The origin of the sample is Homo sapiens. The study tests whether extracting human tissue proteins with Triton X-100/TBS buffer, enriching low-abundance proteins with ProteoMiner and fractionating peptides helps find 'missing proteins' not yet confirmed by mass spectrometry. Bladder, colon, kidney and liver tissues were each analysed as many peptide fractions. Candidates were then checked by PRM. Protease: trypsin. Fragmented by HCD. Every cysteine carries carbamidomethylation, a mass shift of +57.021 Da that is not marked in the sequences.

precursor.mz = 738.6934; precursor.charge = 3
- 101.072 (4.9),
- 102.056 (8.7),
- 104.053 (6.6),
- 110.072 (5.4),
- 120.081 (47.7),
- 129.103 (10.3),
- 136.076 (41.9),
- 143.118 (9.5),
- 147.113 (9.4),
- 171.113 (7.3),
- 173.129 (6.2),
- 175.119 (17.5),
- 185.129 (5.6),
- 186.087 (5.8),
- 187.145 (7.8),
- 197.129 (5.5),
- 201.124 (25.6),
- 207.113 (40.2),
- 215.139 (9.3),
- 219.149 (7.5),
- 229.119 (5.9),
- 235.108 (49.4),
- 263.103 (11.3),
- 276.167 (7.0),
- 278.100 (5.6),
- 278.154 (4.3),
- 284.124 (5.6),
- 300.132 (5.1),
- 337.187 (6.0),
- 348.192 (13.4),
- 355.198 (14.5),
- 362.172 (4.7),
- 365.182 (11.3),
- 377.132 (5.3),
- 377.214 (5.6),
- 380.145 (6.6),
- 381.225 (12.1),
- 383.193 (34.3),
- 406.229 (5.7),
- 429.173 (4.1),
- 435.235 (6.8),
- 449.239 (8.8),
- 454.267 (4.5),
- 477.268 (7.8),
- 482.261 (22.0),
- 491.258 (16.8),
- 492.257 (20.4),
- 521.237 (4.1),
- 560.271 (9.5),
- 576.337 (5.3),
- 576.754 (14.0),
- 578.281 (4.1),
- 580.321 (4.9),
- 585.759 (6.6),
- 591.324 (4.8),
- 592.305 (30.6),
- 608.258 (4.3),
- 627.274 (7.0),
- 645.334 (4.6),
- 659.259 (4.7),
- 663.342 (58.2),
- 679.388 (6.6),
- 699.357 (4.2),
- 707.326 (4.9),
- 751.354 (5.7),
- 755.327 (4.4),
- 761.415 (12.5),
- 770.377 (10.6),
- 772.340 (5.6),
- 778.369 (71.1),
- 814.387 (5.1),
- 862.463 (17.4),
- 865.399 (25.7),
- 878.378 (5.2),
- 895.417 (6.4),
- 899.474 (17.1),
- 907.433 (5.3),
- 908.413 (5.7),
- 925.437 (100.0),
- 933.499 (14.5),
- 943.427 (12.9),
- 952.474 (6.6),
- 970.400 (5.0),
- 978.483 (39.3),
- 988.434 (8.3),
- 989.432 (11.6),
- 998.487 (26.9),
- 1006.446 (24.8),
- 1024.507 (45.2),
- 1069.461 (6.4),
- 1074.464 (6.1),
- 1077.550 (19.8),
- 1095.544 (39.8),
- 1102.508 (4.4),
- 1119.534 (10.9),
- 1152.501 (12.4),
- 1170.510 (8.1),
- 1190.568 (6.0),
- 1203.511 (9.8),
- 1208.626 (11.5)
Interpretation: AYLTEENGQIAVFDATNTTR
ID confidence: 99%
Error: -0.8 ppm
Matched intensity: 56%
From protein: 6-phosphofructo-2-kinase/fructose-2,6-bisphosphatase 2 (PFKFB2, O60825)
Location: 115-134
Neutral mass: 2213.058 Da
Residues whose order the peaks leave open: A1-Y2, N7-Q9
What each peak is: imm(Q) (101.072), imm(E) (102.056), imm(F) (120.081), imm(Y) (136.076), int. AV-CO (143.118), int. AV (171.113), y_1+ (175.119), int. IA (185.129), int. GQ (186.087), int. LT-CO (187.145), int. LT-H2O (197.129), a_2+ (207.113), int. LT (215.139), b_2+ (235.108), int. FD (263.103), y_2+ (276.167), int. NGQ (300.132), b_3+ (348.192), int. VFD (362.172), y_3+ (377.214), int. ENGQ (429.173), b_4+ (449.239), y_4+ (491.258), b_5-H2O+ (560.271), b_5+ (578.281), y_5+ (592.305), y_6-H2O+ (645.334), y_6+ (663.342), b_6+ (707.326), y_7+ (778.369), y_8-H2O+ (907.433), y_8-NH3+ (908.413), y_8+ (925.437), b_9-H2O+ (988.434), b_9+ (1006.446), y_9+ (1024.507), y_10+ (1095.544), b_10-NH3+ (1102.508), b_10+ (1119.534), b_11+ (1190.568), y_11+ (1208.626)